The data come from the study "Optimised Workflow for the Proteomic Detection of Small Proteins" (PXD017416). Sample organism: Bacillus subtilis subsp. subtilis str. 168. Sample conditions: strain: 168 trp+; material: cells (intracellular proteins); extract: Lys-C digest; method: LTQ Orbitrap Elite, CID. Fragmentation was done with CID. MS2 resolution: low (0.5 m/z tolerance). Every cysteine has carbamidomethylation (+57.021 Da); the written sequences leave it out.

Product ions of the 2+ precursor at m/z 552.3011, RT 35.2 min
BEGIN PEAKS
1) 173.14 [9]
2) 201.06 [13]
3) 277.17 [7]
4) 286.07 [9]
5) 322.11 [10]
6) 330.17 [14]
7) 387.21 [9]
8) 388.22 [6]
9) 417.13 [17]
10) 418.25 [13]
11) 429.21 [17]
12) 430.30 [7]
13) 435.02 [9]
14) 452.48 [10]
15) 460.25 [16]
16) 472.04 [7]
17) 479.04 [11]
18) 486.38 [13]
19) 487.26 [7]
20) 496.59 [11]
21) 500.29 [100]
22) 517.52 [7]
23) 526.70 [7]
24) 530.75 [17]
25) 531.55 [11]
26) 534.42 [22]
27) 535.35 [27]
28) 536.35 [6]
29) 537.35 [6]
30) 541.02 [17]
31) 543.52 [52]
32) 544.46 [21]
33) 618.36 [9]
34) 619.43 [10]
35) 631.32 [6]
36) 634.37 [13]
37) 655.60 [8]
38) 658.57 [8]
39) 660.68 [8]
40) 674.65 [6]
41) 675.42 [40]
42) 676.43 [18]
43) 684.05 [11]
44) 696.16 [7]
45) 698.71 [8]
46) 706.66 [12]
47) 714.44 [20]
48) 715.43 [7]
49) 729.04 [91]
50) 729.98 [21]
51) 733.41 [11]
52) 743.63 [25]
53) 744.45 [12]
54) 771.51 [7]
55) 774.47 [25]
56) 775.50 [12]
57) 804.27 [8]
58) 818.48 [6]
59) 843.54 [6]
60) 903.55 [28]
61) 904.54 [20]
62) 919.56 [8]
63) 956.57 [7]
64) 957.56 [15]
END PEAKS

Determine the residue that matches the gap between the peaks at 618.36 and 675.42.
A gap of 57.06 fits glycine (G), residue mass 57.02.

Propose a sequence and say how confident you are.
{"SLEVGSVLDGK": "99%"}

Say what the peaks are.
618.36 → y6
675.42 → y7
774.47 → y8
903.55 → y9
452.48 → y9++
201.06 → b2
330.17 → b3
429.21 → b4
486.38 → b5
957.56 → b10
173.14 → a2
543.52 → precursor-H2O++
676.43 → y7 iso1
775.50 → y8 iso1
904.54 → y9 iso1

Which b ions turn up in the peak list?
b2, b3, b4, b5 and b10.

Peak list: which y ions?
y6, y7, y8 and y9.

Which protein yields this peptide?
Small ribosomal subunit protein bS1 homolog (ypfD, P38494), residues 184 to 194.